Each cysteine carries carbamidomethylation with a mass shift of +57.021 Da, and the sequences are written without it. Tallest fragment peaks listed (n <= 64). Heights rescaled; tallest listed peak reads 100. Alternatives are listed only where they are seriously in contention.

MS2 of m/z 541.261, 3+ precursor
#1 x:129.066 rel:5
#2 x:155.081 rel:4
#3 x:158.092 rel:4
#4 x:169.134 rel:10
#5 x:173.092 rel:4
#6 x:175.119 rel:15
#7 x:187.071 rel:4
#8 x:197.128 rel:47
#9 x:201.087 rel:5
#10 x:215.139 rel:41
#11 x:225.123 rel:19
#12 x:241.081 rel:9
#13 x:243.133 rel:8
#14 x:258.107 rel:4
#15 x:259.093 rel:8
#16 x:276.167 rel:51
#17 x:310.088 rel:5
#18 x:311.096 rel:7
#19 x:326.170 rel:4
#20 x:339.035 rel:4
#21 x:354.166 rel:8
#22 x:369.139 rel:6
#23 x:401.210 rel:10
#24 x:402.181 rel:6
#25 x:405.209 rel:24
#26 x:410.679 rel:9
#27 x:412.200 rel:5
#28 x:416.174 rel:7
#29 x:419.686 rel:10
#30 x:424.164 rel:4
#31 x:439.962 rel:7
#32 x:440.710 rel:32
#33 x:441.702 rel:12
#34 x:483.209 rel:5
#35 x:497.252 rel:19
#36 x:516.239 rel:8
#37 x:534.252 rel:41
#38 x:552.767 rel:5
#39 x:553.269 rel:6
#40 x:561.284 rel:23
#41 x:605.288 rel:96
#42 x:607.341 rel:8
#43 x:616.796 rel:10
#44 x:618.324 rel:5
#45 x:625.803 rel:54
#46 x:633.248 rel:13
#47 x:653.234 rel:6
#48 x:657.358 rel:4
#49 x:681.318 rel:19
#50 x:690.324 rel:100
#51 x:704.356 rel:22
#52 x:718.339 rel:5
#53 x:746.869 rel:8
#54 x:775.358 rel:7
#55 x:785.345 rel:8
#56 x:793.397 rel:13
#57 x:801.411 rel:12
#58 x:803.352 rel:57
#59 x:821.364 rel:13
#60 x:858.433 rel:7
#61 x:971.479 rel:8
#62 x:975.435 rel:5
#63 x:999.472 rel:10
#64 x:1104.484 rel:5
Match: no reliable match
Measured neutral mass: 1620.761 Da

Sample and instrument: Origin (species): Mus musculus. Recorded for this sample: material: cerebrospinal fluid; extract: ENRICH-iST bead enrichment. Enzyme: trypsin. Spectra were acquired on Q Exactive.